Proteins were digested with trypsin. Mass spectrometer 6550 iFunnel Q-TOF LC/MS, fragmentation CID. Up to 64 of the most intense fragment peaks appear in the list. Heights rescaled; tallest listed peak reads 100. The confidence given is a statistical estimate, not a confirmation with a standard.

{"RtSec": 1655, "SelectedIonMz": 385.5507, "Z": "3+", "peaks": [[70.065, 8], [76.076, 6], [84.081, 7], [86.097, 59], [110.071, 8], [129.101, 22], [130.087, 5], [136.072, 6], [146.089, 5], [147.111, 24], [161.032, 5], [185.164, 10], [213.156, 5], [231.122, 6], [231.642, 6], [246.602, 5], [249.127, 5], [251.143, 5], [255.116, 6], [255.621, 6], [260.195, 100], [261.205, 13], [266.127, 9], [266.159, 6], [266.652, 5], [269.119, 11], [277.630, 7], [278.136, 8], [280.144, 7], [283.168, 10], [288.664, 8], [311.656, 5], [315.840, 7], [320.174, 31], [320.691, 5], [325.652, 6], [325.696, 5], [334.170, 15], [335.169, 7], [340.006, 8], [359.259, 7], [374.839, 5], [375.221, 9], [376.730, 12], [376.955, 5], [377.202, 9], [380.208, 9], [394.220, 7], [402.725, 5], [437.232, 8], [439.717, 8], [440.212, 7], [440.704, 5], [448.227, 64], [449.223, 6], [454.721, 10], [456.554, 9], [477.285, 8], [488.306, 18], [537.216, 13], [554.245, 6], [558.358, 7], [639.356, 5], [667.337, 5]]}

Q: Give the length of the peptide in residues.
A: Length: 9 residues.

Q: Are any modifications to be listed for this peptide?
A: Yes, the peptide is modified: carbamidomethylation on C4.

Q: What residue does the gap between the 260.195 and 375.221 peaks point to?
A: The interval measures 115.026 and matches aspartate (D), residue mass 115.027.

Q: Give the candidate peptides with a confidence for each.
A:
1. KHQC(cam)IIDLK | 99%

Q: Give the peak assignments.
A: y2 260.195, b7++ 448.227, imm. L/I 86.097, y1 147.111, y1-H2O 129.101, y4 488.306, b5++ 334.170, b4-NH3 537.216, b4-NH3++ 269.119, y3 375.221, b7-NH3++ 439.717, imm. H 110.071, b4++ 277.630, imm. K-NH3 84.081, b3 394.220, b2 266.159, b5-NH3++ 325.652, b4 554.245, b5 667.337, y1-NH3 130.087

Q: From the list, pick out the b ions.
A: b2, b3, b4, b5 and b7.

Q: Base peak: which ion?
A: Ion: y2. m/z: 260.195. Corresponds to the last 2 residues (LK), charge 1+.

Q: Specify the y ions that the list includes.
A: y1, y2, y3 and y4.

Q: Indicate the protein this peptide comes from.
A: DNA damage-inducible protein 1 (L484_023749, W9RCT4, Morus notabilis), residues 355 to 363.